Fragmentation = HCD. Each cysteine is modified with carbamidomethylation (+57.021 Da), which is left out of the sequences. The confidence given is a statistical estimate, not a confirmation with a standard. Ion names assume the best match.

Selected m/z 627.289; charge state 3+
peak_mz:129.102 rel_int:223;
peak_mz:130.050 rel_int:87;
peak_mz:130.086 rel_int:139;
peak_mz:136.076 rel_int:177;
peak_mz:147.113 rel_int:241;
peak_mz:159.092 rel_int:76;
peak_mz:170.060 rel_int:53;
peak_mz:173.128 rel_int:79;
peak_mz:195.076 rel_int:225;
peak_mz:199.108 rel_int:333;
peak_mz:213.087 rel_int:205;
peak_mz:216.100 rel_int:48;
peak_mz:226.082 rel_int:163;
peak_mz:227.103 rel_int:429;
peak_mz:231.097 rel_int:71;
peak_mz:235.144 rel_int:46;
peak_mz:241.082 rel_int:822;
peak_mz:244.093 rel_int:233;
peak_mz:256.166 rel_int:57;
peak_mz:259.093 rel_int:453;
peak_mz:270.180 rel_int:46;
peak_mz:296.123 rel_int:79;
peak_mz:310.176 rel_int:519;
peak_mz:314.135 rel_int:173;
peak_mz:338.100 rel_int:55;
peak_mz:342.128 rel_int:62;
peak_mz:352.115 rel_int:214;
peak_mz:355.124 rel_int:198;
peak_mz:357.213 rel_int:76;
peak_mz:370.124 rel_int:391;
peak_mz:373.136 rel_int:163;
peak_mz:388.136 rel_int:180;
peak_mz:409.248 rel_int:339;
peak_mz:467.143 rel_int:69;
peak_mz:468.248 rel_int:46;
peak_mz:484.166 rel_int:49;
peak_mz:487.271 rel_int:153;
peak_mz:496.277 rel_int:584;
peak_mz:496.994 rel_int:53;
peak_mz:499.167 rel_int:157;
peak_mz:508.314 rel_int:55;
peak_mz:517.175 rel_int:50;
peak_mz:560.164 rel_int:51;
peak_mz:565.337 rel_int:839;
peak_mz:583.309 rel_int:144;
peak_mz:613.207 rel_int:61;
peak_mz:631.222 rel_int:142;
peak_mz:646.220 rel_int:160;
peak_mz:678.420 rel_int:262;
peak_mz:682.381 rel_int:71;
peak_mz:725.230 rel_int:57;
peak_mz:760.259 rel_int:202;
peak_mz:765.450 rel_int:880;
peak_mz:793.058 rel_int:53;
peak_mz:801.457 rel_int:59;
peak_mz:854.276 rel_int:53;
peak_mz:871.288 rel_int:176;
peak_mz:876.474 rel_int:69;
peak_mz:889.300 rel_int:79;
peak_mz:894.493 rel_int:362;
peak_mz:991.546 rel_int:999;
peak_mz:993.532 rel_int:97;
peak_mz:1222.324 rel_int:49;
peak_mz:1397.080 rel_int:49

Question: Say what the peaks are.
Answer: y1-H2O at 129.102 | y1-NH3 at 130.086 | Imm-Y at 136.076 | y1 at 147.113 | internal EP-CO at 199.108 | internal EN-CO at 216.100 | internal EN-H2O at 226.082 | internal EP at 227.103 | a2 at 231.097 | b2-H2O at 241.082 | internal EN at 244.093 | internal GVV at 256.166 | b2 at 259.093 | internal LGV at 270.180 | internal PES-H2O at 296.123 | y2 at 310.176 | internal PES at 314.135 | internal EEN-H2O at 355.124 | internal SLGV at 357.213 | b3-H2O at 370.124 | internal EEN at 373.136 | b3 at 388.136 | y3 at 409.248 | y9-H2O++ at 487.271 | y9++ at 496.277 | b4-H2O at 499.167 | y4 at 508.314 | b4 at 517.175 | y5 at 565.337 | internal PESLGV at 583.309 | b5 at 646.220 | y6 at 678.420 | b6 at 760.259 | y7 at 765.450 | b7-H2O at 871.288 | y8-H2O at 876.474 | b7 at 889.300 | y8 at 894.493 | y9 at 991.546

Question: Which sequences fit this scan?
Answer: EEEEENEPESLGVVYK
Assignment confidence: 99%

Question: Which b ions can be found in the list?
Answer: b2, b3, b4, b5, b6 and b7.